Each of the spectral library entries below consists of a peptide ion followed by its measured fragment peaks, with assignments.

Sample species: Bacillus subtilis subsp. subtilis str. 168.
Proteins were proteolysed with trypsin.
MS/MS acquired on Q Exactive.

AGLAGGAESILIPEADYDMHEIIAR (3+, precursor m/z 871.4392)
120.081 2%
136.076 2% <imm Y>
171.113 2% <internal GL>
175.119 3% <y1>
186.088 2% <internal AGG>
197.129 3%
199.108 2% <internal PE-CO>
199.181 3% <internal IL-CO>
201.123 3% <internal SI>
224.041 2%
227.103 3% <internal PE>
227.176 4% <internal IL>
242.150 14% <b3>
246.156 2% <y2>
257.124 2% <internal AGGA>
268.166 2%
285.192 3% <a4>
312.155 2% <internal ESI-H2O>
313.188 2% <b4>
314.208 6% <internal SIL>
325.188 2%
330.166 2% <internal ESI>
342.213 3% <y3-NH3>
359.240 2% <y3>
399.235 2%
413.167 2% <internal PEAD>
443.249 2% <internal ESIL>
472.325 2% <y4>
610.321 2%
738.422 2% <y6>
781.854 2%
809.415 1% <b10-H2O>
837.902 2%
869.466 5% <y7>
984.492 2% <y8>
1147.552 4% <y9>
1262.574 3% <y10>
1333.624 5% <y11>
1559.716 100% <y13>
1672.807 7% <y14>
Confidence in the match: 0.99

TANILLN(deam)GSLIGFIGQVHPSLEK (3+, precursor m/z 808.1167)
120.081 14% <imm F>
136.076 15%
145.097 26% <a2>
147.113 10% <y1>
173.092 32% <b2>
186.088 10% <internal AN>
200.140 36% <internal NI-CO>
228.135 22% <internal NI>
258.141 12% <y2-H2O>
259.089 20%
287.135 79% <b3>
299.172 9% <internal ANI>
341.218 11% <internal NIL>
355.157 15%
372.225 35% <a4>
373.172 17% <internal LN(deam)GS>
382.207 10% <b4-H2O>
400.219 43% <b4>
458.259 9% <y4-H2O>
486.255 15%
496.274 9% <b5-NH3>
513.306 13% <b5>
565.269 13%
573.326 54% <y5>
710.380 20% <y6>
785.446 8%
898.975 11% <y17 2+>
956.515 9%
994.528 47% <y9>
1012.058 10% <y19 2+>
1041.587 8%
1107.610 25% <y10>
1254.684 10% <y11>
1311.709 100% <y12>
1313.697 13%
1424.794 12% <y13>
1425.776 9%
1681.916 13% <y16>
1910.045 33% <y18>
2024.134 16%
Confidence in the match: 0.95